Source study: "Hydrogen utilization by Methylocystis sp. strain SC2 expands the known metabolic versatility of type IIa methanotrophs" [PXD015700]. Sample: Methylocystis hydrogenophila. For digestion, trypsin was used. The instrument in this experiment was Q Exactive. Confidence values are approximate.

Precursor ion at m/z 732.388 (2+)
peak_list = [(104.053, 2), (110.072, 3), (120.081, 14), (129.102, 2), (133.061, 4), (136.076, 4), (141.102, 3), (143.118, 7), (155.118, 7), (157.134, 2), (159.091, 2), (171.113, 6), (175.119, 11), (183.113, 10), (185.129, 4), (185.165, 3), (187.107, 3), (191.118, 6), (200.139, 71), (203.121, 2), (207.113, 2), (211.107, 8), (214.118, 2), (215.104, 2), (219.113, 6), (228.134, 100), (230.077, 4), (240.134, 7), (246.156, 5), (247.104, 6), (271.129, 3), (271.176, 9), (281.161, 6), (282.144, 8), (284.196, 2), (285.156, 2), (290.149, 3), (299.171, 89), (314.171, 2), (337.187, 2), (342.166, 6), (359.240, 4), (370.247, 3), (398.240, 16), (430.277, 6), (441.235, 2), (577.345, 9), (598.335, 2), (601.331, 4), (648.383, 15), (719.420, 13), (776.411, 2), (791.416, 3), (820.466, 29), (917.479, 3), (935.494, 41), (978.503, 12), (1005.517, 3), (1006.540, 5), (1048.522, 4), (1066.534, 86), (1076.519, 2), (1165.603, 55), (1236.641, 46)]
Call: NLAVMDTAAFALAR
Assignment confidence: confident, 99%
Modifications: none
Calculated mass: 1462.7602 Da
Intensity explained: 86%
Bonds covered: 12 of 13
Precursor neutral mass: 1462.761 Da
Order not shown by the fragments: N1-L2
Explained peaks: 104.053 = immonium M, 120.081 = immonium F, 143.118 = int AV-CO, 157.134 = int LA-CO, 171.113 = int AV, 175.119 = y1, 185.129 = int LA, 191.118 = int AF-CO, 200.139 = a2, 211.107 = b2-NH3, 219.113 = int AF, 228.134 = b2, 246.156 = y2, 271.176 = a3, 281.161 = b3-H2O, 282.144 = b3-NH3, 284.196 = int LAV, 290.149 = int AAF, 299.171 = b3, 359.240 = y3, 370.247 = a4, 398.240 = b4, 430.277 = y4, 577.345 = y5, 648.383 = y6, 719.420 = y7, 820.466 = y8, 917.479 = y9-H2O, 935.494 = y9, 1048.522 = y10-H2O, 1066.534 = y10, 1165.603 = y11, 1236.641 = y12